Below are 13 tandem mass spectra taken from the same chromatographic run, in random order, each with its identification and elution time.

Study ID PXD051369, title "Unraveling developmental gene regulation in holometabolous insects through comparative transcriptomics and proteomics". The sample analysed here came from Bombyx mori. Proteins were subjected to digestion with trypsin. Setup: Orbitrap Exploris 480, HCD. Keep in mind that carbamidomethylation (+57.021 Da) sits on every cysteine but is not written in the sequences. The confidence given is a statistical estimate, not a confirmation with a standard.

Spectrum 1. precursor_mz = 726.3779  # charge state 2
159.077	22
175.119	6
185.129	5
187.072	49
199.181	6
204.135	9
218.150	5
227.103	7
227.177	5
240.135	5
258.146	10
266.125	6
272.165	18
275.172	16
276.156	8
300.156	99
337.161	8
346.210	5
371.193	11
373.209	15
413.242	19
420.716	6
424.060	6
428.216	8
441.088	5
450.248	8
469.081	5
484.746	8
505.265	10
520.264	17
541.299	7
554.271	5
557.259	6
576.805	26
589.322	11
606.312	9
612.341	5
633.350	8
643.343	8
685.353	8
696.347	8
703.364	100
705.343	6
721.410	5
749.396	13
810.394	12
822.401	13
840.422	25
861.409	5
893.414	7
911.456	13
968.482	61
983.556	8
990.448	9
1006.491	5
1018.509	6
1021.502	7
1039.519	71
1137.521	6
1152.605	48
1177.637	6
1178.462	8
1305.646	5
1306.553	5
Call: DAILAGAHPTTQEK
How sure: near certain
Fragment matches: 703.364 [y6], 300.156 [b3], 1039.519 [y10], 968.482 [y9], 187.072 [b2], 1152.605 [y11], 576.805 [y11²⁺], 840.422 [y7], 159.077 [a2], 413.242 [b4], 520.264 [y10²⁺], 749.396 [b8], 911.456 [y8], 505.265 [y4], 258.146 [y2-H2O], 606.312 [y5], 685.353 [y6-H2O], 484.746 [y9²⁺], 633.350 [y12²⁺], 337.161 [int(AGAH)], 428.216 [int(PTTQ)], 276.156 [y2], 1021.502 [y10-H2O], 541.299 [b6], 199.181 [int(IL-CO)], 557.259 [int(PTTQE)], 266.125 [int(GAH)], 420.716 [y7²⁺], 612.341 [b7], 185.129 [int(AI)], 1305.646 [b13], 227.177 [int(IL)]
tR = 42.7 min

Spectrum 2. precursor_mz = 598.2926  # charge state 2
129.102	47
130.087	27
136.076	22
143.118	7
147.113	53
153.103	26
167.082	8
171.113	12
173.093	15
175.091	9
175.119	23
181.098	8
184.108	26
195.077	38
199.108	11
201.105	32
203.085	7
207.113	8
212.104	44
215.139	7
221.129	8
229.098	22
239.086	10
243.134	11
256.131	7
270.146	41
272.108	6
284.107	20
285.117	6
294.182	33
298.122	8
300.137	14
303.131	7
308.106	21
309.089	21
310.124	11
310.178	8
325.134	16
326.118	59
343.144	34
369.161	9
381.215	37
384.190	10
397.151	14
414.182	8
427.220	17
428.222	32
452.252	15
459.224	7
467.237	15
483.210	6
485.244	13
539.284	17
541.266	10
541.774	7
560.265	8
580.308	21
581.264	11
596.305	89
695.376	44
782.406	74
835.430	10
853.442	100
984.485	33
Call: NPMASVGSASFK
How sure: near certain
Fragment matches: 853.442 [y9], 596.305 [y6], 782.406 [y8], 326.118 [b3-NH3], 147.113 [y1], 129.102 [y1-H2O], 212.104 [b2], 695.376 [y7], 195.077 [b2-NH3], 381.215 [y3], 343.144 [b3], 294.182 [y2], 984.485 [y10], 130.087 [y1-NH3], 184.108 [a2], 539.284 [y5], 325.134 [b3-H2O], 452.252 [y4], 397.151 [b4-NH3], 300.137 [int(PMA)], 835.430 [y9-H2O], 175.091 [int(MA-CO)], 414.182 [b4], 203.085 [int(MA)], 303.131 [int(GSAS)]
tR = 57.0 min

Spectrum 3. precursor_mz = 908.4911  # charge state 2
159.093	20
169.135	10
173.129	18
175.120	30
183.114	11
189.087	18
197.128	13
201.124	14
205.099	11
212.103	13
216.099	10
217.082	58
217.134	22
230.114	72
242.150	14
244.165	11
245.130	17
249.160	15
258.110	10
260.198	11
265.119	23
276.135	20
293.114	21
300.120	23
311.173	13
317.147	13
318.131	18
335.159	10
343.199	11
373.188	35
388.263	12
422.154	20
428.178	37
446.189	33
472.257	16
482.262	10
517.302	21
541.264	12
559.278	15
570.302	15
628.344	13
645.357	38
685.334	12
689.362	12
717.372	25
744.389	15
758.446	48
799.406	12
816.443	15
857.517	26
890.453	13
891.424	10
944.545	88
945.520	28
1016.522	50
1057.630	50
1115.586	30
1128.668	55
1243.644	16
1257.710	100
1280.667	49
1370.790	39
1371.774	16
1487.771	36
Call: SETQIEALSVIQEQLK
How sure: near certain
Fragment matches: 1257.710 [y11], 944.545 [y8], 230.114 [int(TQ)], 217.082 [b2], 1128.668 [y10], 1057.630 [y9], 758.446 [y6], 1370.790 [y12], 645.357 [y5], 428.178 [b4-H2O], 446.189 [b4], 857.517 [y7], 300.120 [b3-H2O], 517.302 [y4], 189.087 [a2], 318.131 [b3], 173.129 [int(LS-CO)], 559.278 [b5], 242.150 [int(QI)], 201.124 [int(LS)], 212.103 [int(TQ-H2O)], 388.263 [y3], 541.264 [b5-H2O], 260.198 [y2], 343.199 [int(TQI)], 183.114 [int(LS-H2O)], 258.110 [int(QE)]
tR = 104.8 min

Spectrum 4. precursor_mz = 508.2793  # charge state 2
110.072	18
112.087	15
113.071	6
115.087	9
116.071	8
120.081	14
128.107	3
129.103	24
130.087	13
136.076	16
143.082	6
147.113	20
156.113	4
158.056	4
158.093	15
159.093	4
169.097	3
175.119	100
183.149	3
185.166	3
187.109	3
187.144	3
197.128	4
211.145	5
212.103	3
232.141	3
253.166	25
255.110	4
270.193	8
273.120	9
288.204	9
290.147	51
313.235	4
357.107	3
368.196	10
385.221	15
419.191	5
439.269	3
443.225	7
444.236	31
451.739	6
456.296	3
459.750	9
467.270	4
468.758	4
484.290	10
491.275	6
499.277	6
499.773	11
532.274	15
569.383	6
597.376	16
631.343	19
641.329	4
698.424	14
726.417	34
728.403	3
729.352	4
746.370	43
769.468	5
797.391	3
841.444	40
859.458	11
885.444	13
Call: LRDVLEDR
How sure: near certain
Fragment matches: 175.119 [y1], 290.147 [y2], 746.370 [y6], 841.444 [b7], 726.417 [b6], 253.166 [b2-NH3], 631.343 [y5], 597.376 [b5], 158.093 [y1-NH3], 112.087 [R-NH3 immonium], 532.274 [y4], 385.221 [b3], 698.424 [a6], 885.444 [y7-NH3], 499.773 [precursor-NH3²⁺], 484.290 [b4], 368.196 [b3-NH3], 273.120 [y2-NH3], 270.193 [b2], 443.225 [y7-NH3²⁺], 499.277 [precursor-H2O²⁺], 451.739 [y7²⁺], 419.191 [y3], 456.296 [a4]
tR = 41.9 min

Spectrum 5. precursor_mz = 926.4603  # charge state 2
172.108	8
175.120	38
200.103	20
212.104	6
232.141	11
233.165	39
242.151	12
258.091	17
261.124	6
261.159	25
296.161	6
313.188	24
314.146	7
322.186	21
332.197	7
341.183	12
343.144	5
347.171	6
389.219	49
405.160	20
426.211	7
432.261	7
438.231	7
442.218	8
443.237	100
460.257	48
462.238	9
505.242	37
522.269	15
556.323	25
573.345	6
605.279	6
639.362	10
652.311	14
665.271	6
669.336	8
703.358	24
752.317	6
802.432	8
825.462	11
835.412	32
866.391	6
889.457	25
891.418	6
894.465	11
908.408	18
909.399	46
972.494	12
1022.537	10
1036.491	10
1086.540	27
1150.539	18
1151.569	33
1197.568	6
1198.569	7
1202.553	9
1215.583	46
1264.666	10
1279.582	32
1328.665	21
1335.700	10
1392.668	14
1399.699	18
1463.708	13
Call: FLQAIENM[Oxidation]SVM[Oxidation]LPNGR
How sure: near certain
Fragment matches: 443.237 [y4], 389.219 [b3], 460.257 [b4], 1215.583 [y11-CH4SO], 233.165 [a2], 175.120 [y1], 1279.582 [y11], 1086.540 [y10-CH4SO], 261.159 [b2], 889.457 [y8], 556.323 [y5], 313.188 [int(LQA)], 703.358 [y6], 1328.665 [y12-CH4SO], 200.103 [int(QA)], 1150.539 [y10], 1399.699 [y13-CH4SO], 1392.668 [y12], 1463.708 [y13], 972.494 [y9-CH4SO], 242.151 [int(LQ)], 894.465 [precursor-CH4SO²⁺], 825.462 [y8-CH4SO], 232.141 [y2], 1036.491 [y9], 639.362 [y6-CH4SO], 802.432 [y7], 172.108 [int(QA-CO)], 432.261 [a4], 426.211 [y4-NH3], 573.345 [b5], 212.104 [int(PN)]
tR = 85.7 min

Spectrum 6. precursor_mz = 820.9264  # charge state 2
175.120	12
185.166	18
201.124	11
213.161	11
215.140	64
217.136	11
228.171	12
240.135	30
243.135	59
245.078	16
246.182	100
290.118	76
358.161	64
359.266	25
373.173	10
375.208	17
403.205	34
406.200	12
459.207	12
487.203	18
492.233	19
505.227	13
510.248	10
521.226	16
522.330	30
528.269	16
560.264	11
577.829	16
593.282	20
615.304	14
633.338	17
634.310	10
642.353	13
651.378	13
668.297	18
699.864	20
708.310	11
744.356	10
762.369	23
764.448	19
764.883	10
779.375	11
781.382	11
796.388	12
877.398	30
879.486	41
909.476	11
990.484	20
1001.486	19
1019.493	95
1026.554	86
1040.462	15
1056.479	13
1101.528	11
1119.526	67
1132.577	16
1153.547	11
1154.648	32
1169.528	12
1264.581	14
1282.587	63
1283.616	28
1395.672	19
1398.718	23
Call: LEDEKFDLEYIVK
How sure: near certain
Fragment matches: 246.182 [y2], 1026.554 [y8], 1119.526 [b9], 215.140 [a2], 358.161 [b3], 1282.587 [b10], 243.135 [b2], 879.486 [y7], 1154.648 [y9], 877.398 [b7], 522.330 [y4], 359.266 [y3], 1398.718 [y11], 762.369 [b6], 699.864 [y11²⁺], 990.484 [b8], 1395.672 [b11], 487.203 [b4], 185.166 [int(IV-CO)], 633.338 [y10-H2O²⁺], 245.078 [int(ED)], 577.829 [y9²⁺], 521.226 [int(DLEY)], 615.304 [b5], 1264.581 [b10-H2O], 642.353 [y10²⁺], 651.378 [y5], 505.227 [int(FDLE)], 459.207 [a4], 406.200 [int(LEY)], 228.171 [y2-H2O], 213.161 [int(IV)], 560.264 [b9²⁺], 744.356 [b6-H2O], 373.173 [b6-NH3²⁺]
tR = 89.8 min

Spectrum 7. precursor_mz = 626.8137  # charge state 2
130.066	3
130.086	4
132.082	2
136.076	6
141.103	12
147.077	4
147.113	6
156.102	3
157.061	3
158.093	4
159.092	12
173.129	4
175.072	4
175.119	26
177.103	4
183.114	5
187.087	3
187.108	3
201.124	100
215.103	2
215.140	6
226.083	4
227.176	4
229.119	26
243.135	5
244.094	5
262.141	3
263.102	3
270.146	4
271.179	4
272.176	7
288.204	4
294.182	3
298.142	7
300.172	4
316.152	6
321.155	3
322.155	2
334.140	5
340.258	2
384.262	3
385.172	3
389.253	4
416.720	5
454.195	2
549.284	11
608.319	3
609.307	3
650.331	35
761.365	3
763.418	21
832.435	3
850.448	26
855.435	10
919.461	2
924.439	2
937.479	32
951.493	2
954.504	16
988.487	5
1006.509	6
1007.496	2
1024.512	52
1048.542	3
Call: DLSSSLTCTLR
How sure: near certain
Fragment matches: 201.124 [a2], 1024.512 [y9], 650.331 [y5], 937.479 [y8], 229.119 [b2], 175.119 [y1], 850.448 [y7], 763.418 [y6], 549.284 [y4], 298.142 [b3-H2O], 215.140 [int(LT)], 1006.509 [y9-H2O], 316.152 [b3], 416.720 [y7-H2O²⁺], 288.204 [y2], 271.179 [y2-NH3], 389.253 [y3], 147.077 [int(SS-CO)], 158.093 [y1-NH3], 175.072 [int(SS)], 385.172 [b4-H2O], 157.061 [int(SS-H2O)], 832.435 [y7-H2O], 919.461 [y8-H2O]
tR = 78.3 min

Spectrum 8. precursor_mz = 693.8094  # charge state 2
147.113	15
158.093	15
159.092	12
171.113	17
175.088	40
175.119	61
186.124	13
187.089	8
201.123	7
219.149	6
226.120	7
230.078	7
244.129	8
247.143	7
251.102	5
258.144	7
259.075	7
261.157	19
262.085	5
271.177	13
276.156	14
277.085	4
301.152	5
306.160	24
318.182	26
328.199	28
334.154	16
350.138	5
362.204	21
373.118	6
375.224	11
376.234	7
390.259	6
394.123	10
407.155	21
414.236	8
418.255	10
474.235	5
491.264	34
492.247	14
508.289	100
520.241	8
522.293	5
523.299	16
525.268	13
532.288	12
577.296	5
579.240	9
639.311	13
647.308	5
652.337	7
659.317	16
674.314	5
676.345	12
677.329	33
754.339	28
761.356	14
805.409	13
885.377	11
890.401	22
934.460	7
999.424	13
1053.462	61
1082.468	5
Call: FWYENDNTAAR
How sure: near certain
Fragment matches: 1053.462 [y9], 175.119 [y1], 306.160 [a2], 890.401 [y8], 407.155 [int(YEN)], 334.154 [b2], 158.093 [y1-NH3], 761.356 [y7], 532.288 [y5], 159.092 [W immonium], 244.129 [int(TAA)], 226.120 [int(TAA-H2O)], 647.308 [y6]
Likely interfering peptide: IGKDYDIEM[Oxidation]NMDNYTNK [z=3] - 147.113 [y1], 171.113 [b2], 261.157 [y2], 362.204 [y3], 414.236 [b4], 525.268 [y4], 577.296 [b5], 639.311 [y5], 754.339 [y6], 805.409 [b7], 885.377 [y7], 934.460 [b8], 999.424 [y8]
tR = 59.5 min

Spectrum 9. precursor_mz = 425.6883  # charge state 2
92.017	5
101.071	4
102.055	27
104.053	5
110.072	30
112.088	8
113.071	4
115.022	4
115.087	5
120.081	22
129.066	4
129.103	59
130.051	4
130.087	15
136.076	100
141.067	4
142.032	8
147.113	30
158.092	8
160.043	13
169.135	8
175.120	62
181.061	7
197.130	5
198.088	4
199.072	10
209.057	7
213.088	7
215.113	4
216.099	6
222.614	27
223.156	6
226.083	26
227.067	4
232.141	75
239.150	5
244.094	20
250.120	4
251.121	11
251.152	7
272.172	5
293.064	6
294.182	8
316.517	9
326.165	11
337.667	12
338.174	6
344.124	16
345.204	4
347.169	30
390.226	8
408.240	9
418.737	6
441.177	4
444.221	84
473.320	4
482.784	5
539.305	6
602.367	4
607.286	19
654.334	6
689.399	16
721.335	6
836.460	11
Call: ENYPDGR
How sure: near certain
Fragment matches: 136.076 [Y immonium], 444.221 [y4], 232.141 [y2], 175.120 [y1], 347.169 [y3], 102.055 [a1], 222.614 [y4²⁺], 226.083 [b2-H2O], 244.094 [b2], 607.286 [y5], 158.092 [y1-NH3], 112.088 [R-NH3 immonium], 213.088 [int(PD)], 216.099 [a2], 721.335 [y6], 215.113 [y2-NH3], 227.067 [b2-NH3]
tR = 23.1 min

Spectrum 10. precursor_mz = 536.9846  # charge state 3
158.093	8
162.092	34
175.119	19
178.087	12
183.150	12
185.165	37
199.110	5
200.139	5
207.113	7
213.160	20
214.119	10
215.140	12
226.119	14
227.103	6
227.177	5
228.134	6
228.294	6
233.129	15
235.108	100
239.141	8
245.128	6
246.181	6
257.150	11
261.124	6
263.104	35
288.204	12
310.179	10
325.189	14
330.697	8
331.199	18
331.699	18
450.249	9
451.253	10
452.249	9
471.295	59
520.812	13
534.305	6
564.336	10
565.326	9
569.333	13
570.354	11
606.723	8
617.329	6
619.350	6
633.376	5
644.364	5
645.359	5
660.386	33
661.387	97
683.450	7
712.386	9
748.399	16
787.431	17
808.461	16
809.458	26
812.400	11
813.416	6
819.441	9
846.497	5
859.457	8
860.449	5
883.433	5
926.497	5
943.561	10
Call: LVEIGGPPYLVPQVK
How sure: near certain
Fragment matches: 471.295 [y4], 185.165 [a2], 213.160 [b2], 520.812 [y9²⁺], 569.333 [b6], 570.354 [y5], 943.561 [y8], 683.450 [y6], 246.181 [y2], 846.497 [y7], 926.497 [b9]
tR = 100.8 min

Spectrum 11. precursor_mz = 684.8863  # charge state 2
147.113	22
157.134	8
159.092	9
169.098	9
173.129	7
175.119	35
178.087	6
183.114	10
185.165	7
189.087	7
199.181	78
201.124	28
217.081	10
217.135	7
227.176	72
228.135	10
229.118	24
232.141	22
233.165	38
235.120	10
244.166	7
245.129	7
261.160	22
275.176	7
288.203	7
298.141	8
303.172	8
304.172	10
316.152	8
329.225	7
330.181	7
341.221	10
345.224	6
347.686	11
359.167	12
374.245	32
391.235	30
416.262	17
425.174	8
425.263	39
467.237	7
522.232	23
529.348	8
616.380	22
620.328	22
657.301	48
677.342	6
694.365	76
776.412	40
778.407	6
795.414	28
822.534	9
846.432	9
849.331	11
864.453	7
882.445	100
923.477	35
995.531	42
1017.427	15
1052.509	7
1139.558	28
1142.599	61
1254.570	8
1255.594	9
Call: LIFLSTPGDHLR
How sure: near certain
Fragment matches: 882.445 [y8], 199.181 [a2], 694.365 [y6], 227.176 [b2], 1142.599 [y10], 995.531 [y9], 425.263 [y3], 233.165 [int(IF-CO)], 175.119 [y1], 374.245 [b3], 795.414 [y7], 201.124 [int(LS)], 261.160 [int(IF)], 347.686 [y6²⁺], 183.114 [int(LS-H2O)], 288.203 [y2], 173.129 [int(LS-CO)], 189.087 [int(ST)], 677.342 [y6-NH3]
tR = 82.9 min

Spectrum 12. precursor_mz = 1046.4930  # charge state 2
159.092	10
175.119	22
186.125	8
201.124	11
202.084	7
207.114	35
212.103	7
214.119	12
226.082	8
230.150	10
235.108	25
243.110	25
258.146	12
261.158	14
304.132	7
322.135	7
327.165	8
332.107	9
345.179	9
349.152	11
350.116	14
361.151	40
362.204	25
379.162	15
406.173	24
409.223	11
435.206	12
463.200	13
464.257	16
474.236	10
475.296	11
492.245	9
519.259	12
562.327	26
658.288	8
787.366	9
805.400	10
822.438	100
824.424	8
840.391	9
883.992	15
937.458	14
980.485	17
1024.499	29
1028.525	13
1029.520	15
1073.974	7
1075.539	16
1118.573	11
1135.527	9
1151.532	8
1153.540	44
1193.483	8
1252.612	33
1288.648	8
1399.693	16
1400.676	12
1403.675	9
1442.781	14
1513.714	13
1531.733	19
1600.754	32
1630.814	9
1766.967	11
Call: SFSGISNFVESDPYSLTNK
How sure: very likely
Fragment matches: 822.438 [y7], 1153.540 [y10], 361.151 [b4-H2O], 207.114 [a2], 1252.612 [y11], 1600.754 [y14], 1024.499 [y9], 562.327 [y5], 362.204 [y3], 235.108 [b2], 1399.693 [y12], 379.162 [b4], 937.458 [y8], 261.158 [y2], 1513.714 [y13], 258.146 [int(SGI)], 349.152 [int(SNF)], 201.124 [int(IS)], 475.296 [y4], 474.236 [b5-H2O], 805.400 [y7-NH3], 492.245 [b5], 332.107 [int(ESD)], 840.391 [b8], 1135.527 [y10-H2O], 345.179 [y3-NH3], 322.135 [b3], 202.084 [int(SN)], 304.132 [b3-H2O]
tR = 99.7 min

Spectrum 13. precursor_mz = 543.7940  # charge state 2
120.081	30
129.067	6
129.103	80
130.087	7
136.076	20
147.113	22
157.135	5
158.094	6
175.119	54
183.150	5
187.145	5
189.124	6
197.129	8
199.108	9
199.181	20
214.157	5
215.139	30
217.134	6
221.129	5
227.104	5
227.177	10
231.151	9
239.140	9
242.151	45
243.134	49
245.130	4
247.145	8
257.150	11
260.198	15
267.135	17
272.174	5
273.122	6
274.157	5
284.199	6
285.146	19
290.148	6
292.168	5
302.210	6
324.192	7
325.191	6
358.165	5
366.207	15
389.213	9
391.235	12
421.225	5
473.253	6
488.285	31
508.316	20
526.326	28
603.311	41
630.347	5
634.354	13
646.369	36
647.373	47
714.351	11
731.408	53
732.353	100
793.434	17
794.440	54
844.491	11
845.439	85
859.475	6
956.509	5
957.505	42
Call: GAIIEDVVDR
How sure: near certain
Fragment matches: 732.353 [y6], 845.439 [y7], 175.119 [y1], 242.151 [b3], 603.311 [y5], 488.285 [y4], 714.351 [y6-H2O], 389.213 [y3], 129.067 [b2], 273.122 [y2-NH3], 290.148 [y2], 158.094 [y1-NH3], 358.165 [y6-NH3²⁺], 214.157 [a3]
tR = 71.8 min